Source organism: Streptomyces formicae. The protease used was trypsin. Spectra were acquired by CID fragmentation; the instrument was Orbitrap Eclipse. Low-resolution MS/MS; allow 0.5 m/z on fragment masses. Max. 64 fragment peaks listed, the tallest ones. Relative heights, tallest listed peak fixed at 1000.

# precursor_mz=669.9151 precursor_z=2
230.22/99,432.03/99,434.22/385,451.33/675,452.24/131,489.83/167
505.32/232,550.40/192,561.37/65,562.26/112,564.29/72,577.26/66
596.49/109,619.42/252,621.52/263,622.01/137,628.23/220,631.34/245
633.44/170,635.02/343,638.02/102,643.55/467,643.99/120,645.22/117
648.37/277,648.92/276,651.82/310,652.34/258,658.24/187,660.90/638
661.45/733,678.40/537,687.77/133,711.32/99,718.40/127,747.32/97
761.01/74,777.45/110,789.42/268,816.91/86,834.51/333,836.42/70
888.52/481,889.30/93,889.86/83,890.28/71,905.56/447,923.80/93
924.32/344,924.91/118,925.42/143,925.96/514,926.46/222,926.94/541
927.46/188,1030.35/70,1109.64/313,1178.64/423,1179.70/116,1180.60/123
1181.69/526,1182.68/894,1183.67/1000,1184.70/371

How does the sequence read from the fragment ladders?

The 2+ precursor ion, m/z 669.9151, has neutral mass 1337.816 Da.

y series read C-terminus first; origin at water plus a proton (19.018):
y1 451.33: +432.31 = K(+304.21)
y2 550.40: +99.07 = V
y3 621.52: +71.12 = A
y4 678.40: +56.88 = G
y5 777.45: +99.05 = V
y6 834.51: +57.06 = G
y7 905.56: +71.05 = A
Spacing between the final y ion and MH+: 433.26 = E with the terminal +304.21

b fragments, read from the N-terminus, starting with one proton (1.007):
b1 434.22: +433.21 = E with the terminal +304.21
b2 505.32: +71.10 = A
b3 562.26: +56.94 = G
b? 718.40: +156.14 = a gap that may be R, or G + V (this step gives no order)
b? 789.42: +71.02 = A
b? 888.52: +99.10 = V
What remains between the final b ion and the whole peptide (MH+, less water)? 432.29 = K(+304.21)

We match the spectrum to [TMTpro]-EAGVGAVK[TMTpro], calculated mass 1337.816 Da.

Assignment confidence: 0.99
Peak assignments: y1+ 451.33 | y2+ 550.40 | y3+ 621.52 | y4+ 678.40 | y5+ 777.45 | y6+ 834.51 | y7+ 905.56 | b1+ 434.22 | b2+ 505.32 | b3+ 562.26 | b5+ 718.40 | b6+ 789.42 | b7+ 888.52 | p-H2O++ 660.90 | y1+ isotope 452.24